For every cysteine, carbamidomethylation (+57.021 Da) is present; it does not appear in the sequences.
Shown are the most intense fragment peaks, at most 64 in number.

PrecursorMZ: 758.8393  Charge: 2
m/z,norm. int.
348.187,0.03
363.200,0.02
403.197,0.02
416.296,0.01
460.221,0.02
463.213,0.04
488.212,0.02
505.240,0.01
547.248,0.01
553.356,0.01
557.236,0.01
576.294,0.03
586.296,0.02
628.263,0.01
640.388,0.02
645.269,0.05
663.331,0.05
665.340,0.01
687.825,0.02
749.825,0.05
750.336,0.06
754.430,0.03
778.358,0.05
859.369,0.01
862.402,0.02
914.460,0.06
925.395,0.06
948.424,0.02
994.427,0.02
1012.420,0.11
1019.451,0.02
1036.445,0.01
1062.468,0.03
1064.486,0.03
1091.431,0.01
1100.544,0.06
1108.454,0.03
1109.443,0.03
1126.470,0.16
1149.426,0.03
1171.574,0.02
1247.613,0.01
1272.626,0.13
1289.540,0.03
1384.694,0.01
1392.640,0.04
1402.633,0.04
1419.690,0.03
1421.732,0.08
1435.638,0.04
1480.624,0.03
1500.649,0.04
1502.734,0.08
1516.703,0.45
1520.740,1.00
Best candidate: GGLYNSM[Oxidation]DSLDSNK
Confidence: 99%
Modified residues: oxidation on M7
Formula: C61H97N17O26S
Precursor mass error: +8.5 ppm
Protein's organism: Mus musculus
Labelled peaks: 348.187 = y3+, 463.213 = y4+, 576.294 = y5+, 663.331 = y6+, 778.358 = y7+, 925.395 = y8+, 1012.420 = y9+, 1126.470 = y10+, 1289.540 = y11+, 645.269 = y11++, 1402.633 = y12+, 505.240 = b5+, 948.424 = y9-CH4SO+, 994.427 = y9-H2O+, 1062.468 = y10-CH4SO+, 1108.454 = y10-H2O+, 1109.443 = y10-NH3+, 488.212 = b5-NH3+, 1036.445 = b10-H2O+, 749.825 = precursor-H2O++

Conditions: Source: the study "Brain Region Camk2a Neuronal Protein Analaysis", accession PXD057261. In terms of species, the sample is from Mus musculus. Sample conditions: extract: BONCAT-labelled protein enrichment (DBCO beads). Protease: trypsin. Mass spectrometer used: timsTOF Pro.